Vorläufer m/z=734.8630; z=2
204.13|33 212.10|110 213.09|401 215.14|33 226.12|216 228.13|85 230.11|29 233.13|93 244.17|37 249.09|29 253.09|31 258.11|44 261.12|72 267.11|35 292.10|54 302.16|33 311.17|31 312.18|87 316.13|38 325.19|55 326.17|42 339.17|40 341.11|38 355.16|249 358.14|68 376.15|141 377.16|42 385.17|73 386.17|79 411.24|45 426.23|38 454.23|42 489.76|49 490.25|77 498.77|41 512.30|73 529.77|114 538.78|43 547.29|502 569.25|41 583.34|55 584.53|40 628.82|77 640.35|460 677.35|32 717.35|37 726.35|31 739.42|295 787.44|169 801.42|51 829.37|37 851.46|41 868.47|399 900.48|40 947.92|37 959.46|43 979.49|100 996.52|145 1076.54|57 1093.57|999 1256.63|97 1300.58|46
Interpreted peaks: 312.18 is y2; 411.24 is y3; 512.30 is y4; 583.34 is y5; 640.35 is y6; 739.42 is y7; 868.47 is y8; 996.52 is y9; 498.77 is y9^2+; 1093.57 is y10; 547.29 is y10^2+; 1256.63 is y11; 628.82 is y11^2+; 677.35 is y12^2+; 213.09 is b2; 376.15 is b3; 829.37 is b7; 426.23 is y8-NH3^2+; 979.49 is y9-NH3; 489.76 is y9-H2O^2+; 490.25 is y9-NH3^2+; 1076.54 is y10-NH3; 538.78 is y10-NH3^2+; 358.14 is b3-H2O; 726.35 is parent-NH3^2+; 226.12 is internal-PQ; 258.11 is internal-QE; 355.16 is internal-PQE; 454.23 is internal-PQEV
Peptide call: DPYPQEVGATVHR (high)
PTMs: none; Chemical formula: C64H97N19O21; Calculated monoisotopic mass: 1467.7106 Da; Precursor mass error: +0.5 ppm; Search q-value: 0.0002; Order taken from the database: H12-R13

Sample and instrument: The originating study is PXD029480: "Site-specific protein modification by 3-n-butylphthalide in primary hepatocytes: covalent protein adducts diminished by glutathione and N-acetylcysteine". The sample under study is from Rattus norvegicus. Proteins were cut into peptides with trypsin. Instrument: Q Exactive HF-X.